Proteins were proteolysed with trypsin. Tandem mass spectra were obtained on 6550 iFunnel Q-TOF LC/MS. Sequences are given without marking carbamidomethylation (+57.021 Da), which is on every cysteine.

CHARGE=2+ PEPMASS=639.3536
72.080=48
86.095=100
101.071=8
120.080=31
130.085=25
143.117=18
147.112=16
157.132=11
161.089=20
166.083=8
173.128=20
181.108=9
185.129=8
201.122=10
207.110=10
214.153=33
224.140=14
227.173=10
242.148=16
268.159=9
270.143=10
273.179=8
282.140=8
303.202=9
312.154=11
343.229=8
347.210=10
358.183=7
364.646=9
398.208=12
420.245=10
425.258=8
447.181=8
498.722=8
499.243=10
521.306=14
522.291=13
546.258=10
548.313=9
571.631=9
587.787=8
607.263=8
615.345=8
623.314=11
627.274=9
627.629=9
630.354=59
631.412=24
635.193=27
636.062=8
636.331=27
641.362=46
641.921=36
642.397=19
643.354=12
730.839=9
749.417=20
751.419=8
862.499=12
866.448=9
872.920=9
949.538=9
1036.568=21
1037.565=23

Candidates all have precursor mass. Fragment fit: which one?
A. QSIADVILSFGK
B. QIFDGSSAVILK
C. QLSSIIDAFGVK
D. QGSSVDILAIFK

C
Looking at matched b and y ions, we get 2 for A, 3 for B, 9 for C and 1 for D.

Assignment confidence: confident, 99%
Annotated peaks: {"y1": 147.112, "y3": 303.202, "y5": 521.306, "y6": 636.331, "y7": 749.417, "y8": 862.499, "y9": 949.538, "y10": 1036.568, "b2": 242.148, "y1-NH3": 130.085, "b2-H2O": 224.140, "b3-NH3": 312.154, "b4-H2O": 398.208, "a1": 101.071, "a2": 214.153, "prec-H2O++": 630.354, "internal LS-CO": 173.128, "internal LS": 201.122, "internal II": 227.173, "Imm-V": 72.080, "Imm-L/I": 86.095, "Imm-F": 120.080, "y10 13C": 1037.565}